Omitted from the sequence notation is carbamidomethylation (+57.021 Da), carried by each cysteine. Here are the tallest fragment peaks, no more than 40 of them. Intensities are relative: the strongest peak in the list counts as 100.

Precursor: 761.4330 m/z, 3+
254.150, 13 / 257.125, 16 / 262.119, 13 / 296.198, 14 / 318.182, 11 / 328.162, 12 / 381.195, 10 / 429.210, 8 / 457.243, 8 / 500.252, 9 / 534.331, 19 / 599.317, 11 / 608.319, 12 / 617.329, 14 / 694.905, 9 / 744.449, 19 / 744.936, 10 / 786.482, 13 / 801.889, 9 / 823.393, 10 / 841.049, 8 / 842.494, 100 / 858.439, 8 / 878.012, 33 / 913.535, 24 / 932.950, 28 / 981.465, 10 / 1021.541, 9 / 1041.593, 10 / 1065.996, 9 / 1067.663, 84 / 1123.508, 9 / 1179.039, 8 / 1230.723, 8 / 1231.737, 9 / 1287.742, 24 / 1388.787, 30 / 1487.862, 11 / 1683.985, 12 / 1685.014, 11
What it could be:
1. VTAGQAAPVVTGYPAILEQIRK | highly likely
Mods: none
Precursor mass error: -1.0 ppm
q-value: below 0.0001
Order taken from the database: V1-T2, A3-Q5, P8-V9, P14-I16, L17-K22
Marked peaks:
254.150, 13 (b3-H2O) / 257.125, 16 (int(AGQ)) / 262.119, 13 (unassigned) / 296.198, 14 (int(PVV)) / 318.182, 11 (unassigned) / 328.162, 12 (int(AGQA)) / 381.195, 10 (unassigned) / 429.210, 8 (unassigned) / 457.243, 8 (b5) / 500.252, 9 (unassigned) / 534.331, 19 (y9^2+) / 599.317, 11 (b7) / 608.319, 12 (unassigned) / 617.329, 14 (int(PVVTGY)) / 694.905, 9 (y12^2+) / 744.449, 19 (unassigned) / 744.936, 10 (unassigned) / 786.482, 13 (y6) / 801.889, 9 (unassigned) / 823.393, 10 (unassigned) / 841.049, 8 (unassigned) / 842.494, 100 (y15^2+) / 858.439, 8 (unassigned) / 878.012, 33 (y16^2+) / 913.535, 24 (y17^2+) / 932.950, 28 (unassigned) / 981.465, 10 (unassigned) / 1021.541, 9 (unassigned) / 1041.593, 10 (y20^2+) / 1065.996, 9 (unassigned) / 1067.663, 84 (y9) / 1123.508, 9 (unassigned) / 1179.039, 8 (unassigned) / 1230.723, 8 (y10) / 1231.737, 9 (y10 13C) / 1287.742, 24 (y11) / 1388.787, 30 (y12) / 1487.862, 11 (y13) / 1683.985, 12 (y15) / 1685.014, 11 (unassigned)

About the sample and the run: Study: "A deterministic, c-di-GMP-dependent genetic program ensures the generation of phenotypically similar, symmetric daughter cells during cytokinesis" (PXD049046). Organism of origin: Myxococcus xanthus. Sample details: material: cells; treatment: biotin 100 µM and cephalexin 35 µg/ml; time: 4 h; medium: 1% CTT liquid medium; extract: streptavidin enrichment of biotinylated proteins, on-bead tryptic digest. Digest: trypsin. Instrument: Orbitrap Exploris 480; fragmentation: HCD.